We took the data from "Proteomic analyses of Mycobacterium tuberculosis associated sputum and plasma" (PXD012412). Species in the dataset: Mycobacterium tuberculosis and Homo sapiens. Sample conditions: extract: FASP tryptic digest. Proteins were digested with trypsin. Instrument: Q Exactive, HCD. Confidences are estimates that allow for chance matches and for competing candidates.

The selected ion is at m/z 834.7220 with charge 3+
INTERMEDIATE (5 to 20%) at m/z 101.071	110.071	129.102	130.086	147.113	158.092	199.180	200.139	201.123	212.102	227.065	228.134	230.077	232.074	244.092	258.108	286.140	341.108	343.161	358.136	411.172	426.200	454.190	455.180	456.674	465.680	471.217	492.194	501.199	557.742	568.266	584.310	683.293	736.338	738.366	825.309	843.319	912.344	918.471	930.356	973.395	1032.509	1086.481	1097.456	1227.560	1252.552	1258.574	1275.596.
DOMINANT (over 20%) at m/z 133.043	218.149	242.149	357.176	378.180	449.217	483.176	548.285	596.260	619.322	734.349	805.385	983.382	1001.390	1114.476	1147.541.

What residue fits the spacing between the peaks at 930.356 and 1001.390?
A gap of 71.034 fits alanine (A), residue mass 71.037.

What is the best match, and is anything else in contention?
NAC(cam)HLSC(cam)SALLQDNIADAVAC(cam)AK
Chance of being right: 99%

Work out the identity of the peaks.
mz,ion
101.071,Imm-Q
110.071,Imm-H
129.102,y(1)-18
130.086,y(1)-17
133.043,Imm-C(cam)
147.113,y(1)
158.092,a(2)
200.139,y(2)-18
201.123,y(2)-17
218.149,y(2)
228.134,int NI
230.077,int DN
232.074,int AC(cam)
242.149,int LQ
244.092,int QD
258.108,int ADA
286.140,int DAV
343.161,int DNI
357.176,int LQD
358.136,int QDN
378.180,y(3)
449.217,y(4)
455.180,a(4)
456.674,b(8)-18(2+)
465.680,b(8)(2+)
471.217,int LQDN
483.176,b(4)
492.194,b(9)-18(2+)
501.199,b(9)(2+)
548.285,y(5)
557.742,b(10)(2+)
568.266,a(5)
596.260,b(5)
619.322,y(6)
683.293,b(6)
734.349,y(7)
805.385,y(8)
825.309,b(7)-18
843.319,b(7)
912.344,b(8)-18
918.471,y(9)
930.356,b(8)
973.395,a(9)
983.382,b(9)-18
1001.390,b(9)
1032.509,y(10)
1086.481,a(10)
1097.456,b(10)-17
1114.476,b(10)
1147.541,y(11)
1227.560,b(11)
1258.574,y(12)-17
1275.596,y(12)

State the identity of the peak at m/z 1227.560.
m/z 1227.560 = b(11); the first 11 residues (NACHLSCSALL), charge 1+.

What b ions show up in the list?
b4, b5, b6, b7, b8, b9, b10 and b11.

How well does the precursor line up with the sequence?
That is an error of -0.8 ppm, since the calculated m/z is 834.7226.